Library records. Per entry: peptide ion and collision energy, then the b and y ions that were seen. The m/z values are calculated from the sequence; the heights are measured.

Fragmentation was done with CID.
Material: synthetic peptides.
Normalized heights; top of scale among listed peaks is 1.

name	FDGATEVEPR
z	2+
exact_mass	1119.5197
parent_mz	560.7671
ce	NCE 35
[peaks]
175.119|0.02 (y1)
263.103|0.20 (b2)
272.172|0.43 (y2)
320.124|0.18 (b3)
365.690|0.02 (y6^2+)
391.161|0.22 (b4)
401.214|0.42 (y3)
429.719|0.02 (y8^2+)
487.233|0.02 (y9^2+)
492.209|0.09 (b5)
500.283|0.44 (y4)
621.251|0.13 (b6)
629.325|0.45 (y5)
720.320|0.16 (b7)
730.373|1.00 (y6)
801.410|0.08 (y7)
849.362|0.20 (b8)
858.432|0.56 (y8)
973.458|0.05 (y9)

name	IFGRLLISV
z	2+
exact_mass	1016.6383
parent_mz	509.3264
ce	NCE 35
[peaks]
205.118|0.49 (y2)
261.160|0.12 (b2)
318.202|0.17 (y3)
407.271|0.07 (b7^2+)
431.286|0.02 (y4)
450.787|0.27 (b8^2+)
452.784|0.06 (y8^2+)
474.282|0.03 (b4)
587.366|0.05 (b5)
700.472|0.44 (y6)
757.493|0.46 (y7)
813.535|1.00 (b7)
900.567|0.10 (b8)
904.561|0.07 (y8)

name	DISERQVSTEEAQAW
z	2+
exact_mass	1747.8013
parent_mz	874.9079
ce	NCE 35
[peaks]
276.134|0.03 (y2)
404.193|0.03 (y3)
458.230|0.02 (b8^2+)
475.230|0.03 (y4)
601.294|0.03 (b5)
604.273|0.04 (y5)
637.797|0.02 (b11^2+)
652.815|0.01 (y11^2+)
673.315|0.08 (b12^2+)
717.336|0.11 (y12^2+)
729.353|0.08 (b6)
733.315|0.07 (y6)
737.344|0.40 (b13^2+)
760.852|0.04 (y13^2+)
772.863|1.00 (b14^2+)
817.394|0.02 (y14^2+)
828.421|0.33 (b7)
834.363|0.05 (y7)
915.453|0.09 (b8)
921.395|0.13 (y8)
1016.501|0.10 (b9)
1020.463|0.02 (y9)
1145.543|0.13 (b10)
1148.522|0.02 (y10)
1274.586|0.13 (b11)
1304.623|0.01 (y11)
1345.623|0.14 (b12)
1473.682|0.12 (b13)
1544.719|0.01 (b14)

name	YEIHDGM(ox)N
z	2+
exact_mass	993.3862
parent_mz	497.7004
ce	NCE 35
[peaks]
280.096|0.05 (y2)
293.113|0.61 (b2)
337.118|0.06 (y3)
406.197|0.11 (b3)
416.169|0.03 (y7^2+)
431.674|0.32 (b7^2+)
452.145|0.21 (y4)
543.256|0.24 (b4)
589.203|0.27 (y5)
658.283|0.14 (b5)
702.288|1.00 (y6)
715.305|0.08 (b6)
831.330|0.09 (y7)
862.340|0.92 (b7)

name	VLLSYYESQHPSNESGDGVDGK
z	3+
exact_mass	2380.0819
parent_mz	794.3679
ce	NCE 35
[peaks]
326.244|0.04 (b3)
413.276|0.03 (b4)
475.251|0.04 (y5)
532.728|0.04 (y11^2+)
576.339|0.04 (b5)
581.255|0.06 (y12^2+)
590.278|0.02 (y6)
610.801|0.02 (b10^2+)
647.299|0.06 (y7)
649.784|0.09 (y13^2+)
659.327|0.02 (b11^2+)
702.843|0.04 (b12^2+)
713.813|0.04 (y14^2+)
734.332|0.05 (y8)
739.403|0.05 (b6)
757.329|0.23 (y15^2+)
759.865|0.06 (b13^2+)
821.851|0.16 (y16^2+)
824.386|0.02 (b14^2+)
863.374|0.02 (y9)
867.902|0.02 (b15^2+)
868.445|0.04 (b7)
896.413|0.02 (b16^2+)
903.382|0.50 (y17^2+)
953.926|0.03 (b17^2+)
955.477|0.05 (b8)
977.417|0.03 (y10)
982.437|0.01 (b18^2+)
984.914|0.38 (y18^2+)
1028.430|0.77 (y19^2+)
1031.971|0.02 (b19^2+)
1064.449|0.01 (y11)
1083.536|0.02 (b9)
1084.972|1.00 (y20^2+)
1089.485|0.03 (b20^2+)
1117.995|0.01 (b21^2+)
1141.514|0.04 (y21^2+)
1161.502|0.04 (y12)
1220.595|0.02 (b10)

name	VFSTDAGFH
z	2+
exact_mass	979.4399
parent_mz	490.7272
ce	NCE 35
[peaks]
247.144|0.36 (b2)
334.176|0.06 (b3)
360.167|0.04 (y3)
367.659|0.02 (y7^2+)
431.204|0.08 (y4)
435.224|0.01 (b4)
441.193|0.04 (y8^2+)
546.231|0.05 (y5)
550.251|0.04 (b5)
621.288|0.02 (b6)
647.278|0.08 (y6)
734.310|1.00 (y7)
881.379|0.04 (y8)

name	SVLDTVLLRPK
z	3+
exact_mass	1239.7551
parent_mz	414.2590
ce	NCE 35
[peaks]
187.108|0.44 (b2)
300.192|0.02 (b3)
313.721|0.02 (y5^2+)
471.293|0.35 (y8^2+)
527.835|1.00 (y9^2+)
577.369|0.05 (y10^2+)
626.435|0.05 (y5)

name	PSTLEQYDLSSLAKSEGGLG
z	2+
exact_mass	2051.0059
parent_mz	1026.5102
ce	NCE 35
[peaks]
519.241|0.04 (y6)
528.266|0.02 (b5)
559.806|0.07 (y12^2+)
647.336|0.16 (y7)
656.325|0.01 (b6)
718.373|0.18 (y8)
767.393|0.01 (b14^2+)
810.909|0.02 (b15^2+)
819.388|0.03 (b7)
827.402|0.01 (y16^2+)
831.457|0.10 (y9)
875.431|0.09 (b16^2+)
883.944|0.01 (y17^2+)
903.941|0.10 (b17^2+)
918.489|0.18 (y10)
932.452|0.29 (b18^2+)
934.415|0.16 (b8)
977.984|0.05 (y19^2+)
988.994|1.00 (b19^2+)
1005.521|0.24 (y11)
1047.499|0.22 (b9)
1118.605|0.12 (y12)
1134.531|0.11 (b10)
1221.563|0.04 (b11)
1334.647|0.09 (b12)
1405.685|0.20 (b13)
1533.780|0.04 (b14)
1620.812|0.04 (b15)
1749.854|0.04 (b16)

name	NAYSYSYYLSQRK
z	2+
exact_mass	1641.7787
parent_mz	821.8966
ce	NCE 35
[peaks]
303.214|0.05 (y2)
349.151|0.17 (b3)
431.272|0.05 (y3)
436.183|0.06 (b4)
479.261|0.01 (y7^2+)
518.305|0.37 (y4)
522.777|0.04 (y8^2+)
599.246|0.03 (b5)
604.309|0.06 (y9^2+)
631.389|0.35 (y5)
647.825|0.33 (y10^2+)
686.278|0.03 (b6)
729.357|1.00 (y11^2+)
748.844|0.02 (b12^2+)
764.875|0.26 (y12^2+)
794.452|0.51 (y6)
849.341|0.02 (b7)
957.515|0.42 (y7)
1012.405|0.04 (b8)
1044.547|0.73 (y8)
1125.489|0.04 (b9)
1207.611|0.39 (y9)
1212.521|0.01 (b10)
1294.643|0.61 (y10)
1457.706|0.13 (y11)
1496.680|0.04 (b12)

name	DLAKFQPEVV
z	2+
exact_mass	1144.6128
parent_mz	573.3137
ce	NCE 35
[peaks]
217.155|0.04 (y2)
229.118|0.04 (b2)
300.155|0.02 (b3)
428.250|0.05 (b4)
443.250|0.46 (y4)
459.258|0.02 (y8^2+)
465.240|0.17 (b8^2+)
514.774|1.00 (b9^2+)
703.377|0.57 (b6)
718.377|0.04 (y6)
800.430|0.05 (b7)
846.472|0.04 (y7)
917.509|0.08 (y8)
929.473|0.24 (b8)
1028.541|0.06 (b9)

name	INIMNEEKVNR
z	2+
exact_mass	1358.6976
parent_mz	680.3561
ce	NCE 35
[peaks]
228.134|0.34 (b2)
289.162|0.17 (y2)
323.188|0.01 (y5^2+)
341.218|0.22 (b3)
387.709|0.01 (y6^2+)
388.230|0.22 (y3)
444.730|0.10 (y7^2+)
472.259|0.03 (b4)
510.251|0.25 (y8^2+)
516.325|0.38 (y4)
536.279|0.01 (b9^2+)
566.793|0.96 (y9^2+)
586.302|0.06 (b5)
593.300|0.02 (b10^2+)
623.814|0.78 (y10^2+)
645.368|0.38 (y5)
715.344|0.08 (b6)
774.410|0.27 (y6)
844.387|0.09 (b7)
888.453|0.90 (y7)
972.482|0.04 (b8)
1019.494|1.00 (y8)
1071.550|0.16 (b9)
1132.578|0.28 (y9)
1185.593|0.10 (b10)
1246.621|0.02 (y10)